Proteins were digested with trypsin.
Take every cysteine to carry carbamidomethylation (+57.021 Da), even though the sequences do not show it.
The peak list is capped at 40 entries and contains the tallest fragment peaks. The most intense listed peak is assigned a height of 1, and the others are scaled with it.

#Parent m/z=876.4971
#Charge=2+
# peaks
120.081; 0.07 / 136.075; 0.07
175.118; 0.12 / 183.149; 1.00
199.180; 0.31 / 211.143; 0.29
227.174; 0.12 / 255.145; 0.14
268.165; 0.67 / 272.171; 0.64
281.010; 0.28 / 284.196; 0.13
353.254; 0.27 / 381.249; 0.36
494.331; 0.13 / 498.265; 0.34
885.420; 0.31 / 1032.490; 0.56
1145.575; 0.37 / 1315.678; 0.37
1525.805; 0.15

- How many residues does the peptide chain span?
  Residues: 15.

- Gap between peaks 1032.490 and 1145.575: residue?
  A difference of 113.085 is observed; it matches leucine or isoleucine (L/I), residue mass 113.084.

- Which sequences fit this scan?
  {"IIPIGLLFCNLPEPR": 0.99}

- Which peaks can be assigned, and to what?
  imm(F) (120.081); y1 (175.118); IP-CO internal (183.149); a2 (199.180); IP internal (211.143); b2 (227.174); y2-NH3 (255.145); PIG internal (268.165); y2 (272.171); IGL internal (284.196); IPIG internal (381.249); b5 (494.331); y4 (498.265); y7 (885.420); y8 (1032.490); y9 (1145.575); y11 (1315.678); y13 (1525.805)

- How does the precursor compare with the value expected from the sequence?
  Calculation gives m/z 876.4975, hence an error of -0.4 ppm.